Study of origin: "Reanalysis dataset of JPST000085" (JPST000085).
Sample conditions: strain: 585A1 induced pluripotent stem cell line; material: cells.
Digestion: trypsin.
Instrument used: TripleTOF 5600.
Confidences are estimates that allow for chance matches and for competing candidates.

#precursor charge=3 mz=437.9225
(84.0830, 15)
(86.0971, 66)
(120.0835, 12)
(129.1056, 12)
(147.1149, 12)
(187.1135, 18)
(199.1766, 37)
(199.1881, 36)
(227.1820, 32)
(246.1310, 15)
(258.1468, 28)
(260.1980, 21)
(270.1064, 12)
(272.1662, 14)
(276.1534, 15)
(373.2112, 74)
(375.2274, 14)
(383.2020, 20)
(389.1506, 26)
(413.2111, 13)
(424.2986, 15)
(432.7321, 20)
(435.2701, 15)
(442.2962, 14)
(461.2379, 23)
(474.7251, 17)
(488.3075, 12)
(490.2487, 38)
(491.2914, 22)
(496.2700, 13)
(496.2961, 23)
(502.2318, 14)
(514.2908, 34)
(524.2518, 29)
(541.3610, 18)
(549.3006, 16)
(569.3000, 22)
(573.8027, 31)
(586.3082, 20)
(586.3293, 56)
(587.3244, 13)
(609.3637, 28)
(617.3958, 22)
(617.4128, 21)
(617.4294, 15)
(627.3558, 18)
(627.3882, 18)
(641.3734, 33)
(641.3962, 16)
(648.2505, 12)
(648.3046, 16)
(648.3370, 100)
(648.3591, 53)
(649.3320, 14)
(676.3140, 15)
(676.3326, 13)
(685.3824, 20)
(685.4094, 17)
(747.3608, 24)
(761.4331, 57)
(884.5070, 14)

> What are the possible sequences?
LLEGTIVNVPEK
Conf.: 99%
Close rivals: none

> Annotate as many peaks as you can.
86.0971 (imm(L/I)); 147.1149 (y1); 199.1766 (a2); 258.1468 (y2-H2O); 276.1534 (y2); 373.2112 (y3); 496.2700 (b5-H2O); 514.2908 (b5); 569.3000 (y5-NH3); 586.3293 (y5); 609.3637 (b6-H2O); 627.3882 (b6); 685.3824 (y6)

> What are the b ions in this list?
b5 and b6.

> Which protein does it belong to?
ATP-dependent clpX-like chaperone, mitochondrial (CLPX, O76031), residues 387 to 398.

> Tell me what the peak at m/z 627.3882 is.
The ion observed at m/z 627.3882 is b6. It represents the first 6 residues (LLEGTI), charge 1+.

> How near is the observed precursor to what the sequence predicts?
Referenced to the computed m/z of 437.9221, the error is +0.8 ppm.